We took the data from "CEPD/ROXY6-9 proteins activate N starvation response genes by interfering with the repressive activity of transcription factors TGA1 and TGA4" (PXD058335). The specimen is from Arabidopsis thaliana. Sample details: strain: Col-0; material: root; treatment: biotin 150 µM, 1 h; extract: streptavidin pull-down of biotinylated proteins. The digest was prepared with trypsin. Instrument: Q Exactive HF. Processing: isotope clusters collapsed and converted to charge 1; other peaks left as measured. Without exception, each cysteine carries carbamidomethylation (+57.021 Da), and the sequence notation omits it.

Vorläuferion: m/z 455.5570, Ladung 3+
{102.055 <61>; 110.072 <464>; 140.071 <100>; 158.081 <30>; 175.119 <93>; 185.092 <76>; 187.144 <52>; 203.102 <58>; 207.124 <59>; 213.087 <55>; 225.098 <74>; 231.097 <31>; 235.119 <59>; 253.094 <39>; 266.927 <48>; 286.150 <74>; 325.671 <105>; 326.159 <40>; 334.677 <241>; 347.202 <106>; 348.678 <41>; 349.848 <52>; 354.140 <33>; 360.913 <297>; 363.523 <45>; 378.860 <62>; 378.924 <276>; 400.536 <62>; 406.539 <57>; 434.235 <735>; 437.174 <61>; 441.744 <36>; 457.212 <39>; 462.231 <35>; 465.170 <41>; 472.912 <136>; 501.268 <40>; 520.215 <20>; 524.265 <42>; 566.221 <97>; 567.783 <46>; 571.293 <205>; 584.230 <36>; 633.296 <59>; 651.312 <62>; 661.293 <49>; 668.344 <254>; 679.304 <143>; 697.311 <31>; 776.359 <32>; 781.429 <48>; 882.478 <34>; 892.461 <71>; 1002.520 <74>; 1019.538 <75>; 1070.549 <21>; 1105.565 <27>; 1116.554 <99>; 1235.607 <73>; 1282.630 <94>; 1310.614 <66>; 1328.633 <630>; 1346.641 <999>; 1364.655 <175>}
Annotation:
mz,ion
175.119,y1
347.202,y3
434.235,y4
571.293,y5
286.150,y5 2+
668.344,y6
334.677,y6 2+
781.429,y7
882.478,y8
441.744,y8 2+
1019.538,y9
567.783,y10 2+
378.860,y10 3+
1235.607,y11
231.097,b2
584.230,b5
697.311,b6
651.312,y6-NH3
325.671,y6-H2O 2+
326.159,y6-NH3 2+
1002.520,y9-NH3
501.268,y9-H2O 2+
1116.554,y10-H2O
213.087,b2-H2O
465.170,b4-H2O
566.221,b5-H2O
679.304,b6-H2O
776.359,b7-H2O
457.212,b8-H2O 2+
102.055,a1
203.102,a2
1364.655,prec
207.124,int PH-CO
225.098,int HS
235.119,int PH
253.094,int S(+27.99)H
354.140,int TS(+27.99)H
110.072,immonium H
Rank 1: ETS(+27.99)HTLPHSATR
Confidence in the match: 80%
Could also be: another sequence or form (prob. 20%)
Measured neutral mass: 1363.649 Da